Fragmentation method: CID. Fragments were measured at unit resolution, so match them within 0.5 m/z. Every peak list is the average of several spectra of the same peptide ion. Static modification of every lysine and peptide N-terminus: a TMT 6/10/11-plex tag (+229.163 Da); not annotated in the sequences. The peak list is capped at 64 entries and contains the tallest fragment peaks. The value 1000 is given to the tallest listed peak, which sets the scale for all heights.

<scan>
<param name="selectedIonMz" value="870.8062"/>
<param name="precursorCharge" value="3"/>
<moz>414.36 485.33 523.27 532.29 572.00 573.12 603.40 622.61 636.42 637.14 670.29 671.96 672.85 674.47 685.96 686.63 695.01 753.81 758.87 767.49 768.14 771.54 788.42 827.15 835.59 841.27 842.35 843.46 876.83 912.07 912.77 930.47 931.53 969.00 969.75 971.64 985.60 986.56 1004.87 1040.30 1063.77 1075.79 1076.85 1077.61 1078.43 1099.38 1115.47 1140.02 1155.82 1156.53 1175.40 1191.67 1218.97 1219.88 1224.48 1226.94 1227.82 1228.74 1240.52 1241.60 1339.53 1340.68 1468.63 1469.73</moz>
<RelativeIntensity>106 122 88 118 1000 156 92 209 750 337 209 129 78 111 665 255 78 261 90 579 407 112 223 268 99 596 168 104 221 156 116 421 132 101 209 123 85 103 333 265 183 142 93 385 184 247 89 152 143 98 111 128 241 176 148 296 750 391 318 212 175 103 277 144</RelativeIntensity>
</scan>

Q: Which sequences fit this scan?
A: ALAGQKDEVYFAANAAAQASR
Estimated confidence: confident, 99%

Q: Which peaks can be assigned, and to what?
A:
572.00,b7(2+)
636.42,b8(2+)
685.96,b9(2+)
841.27,b11(2+)
767.49,b10(2+)
930.47,y10
1077.61,y11
1004.87,b15(2+)
1240.52,y12
1468.63,y14
1040.30,b16(2+)
1099.38,y19(2+)
1218.97,b20(2+)
788.42,y8
876.83,b12(2+)
1241.60,y12+i
670.29,y13(2+) or b5
1078.43,y11+i
1063.77,y18(2+)
1339.53,y13
912.07,b13(2+)
1140.02,b18(2+)
1469.73,y14+i
1155.82,y20(2+)
1075.79,b17(2+)
931.53,y10+i
485.33,b3
532.29,y5
674.47,y7
1175.40,b19(2+)
414.36,b2
1340.68,y13+i
969.00,b14(2+)
603.40,y6

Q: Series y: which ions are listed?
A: y5, y6, y7, y8, y10, y11, y12, y13, y14, y18, y19 and y20.

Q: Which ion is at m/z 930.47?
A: The ion observed at m/z 930.47 is y10. It represents the last 10 residues (AANAAAQASR), charge 1+.

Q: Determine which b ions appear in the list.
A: b2, b3, b7, b8, b9, b10, b11, b12, b13, b14, b15, b16, b17, b18, b19 and b20.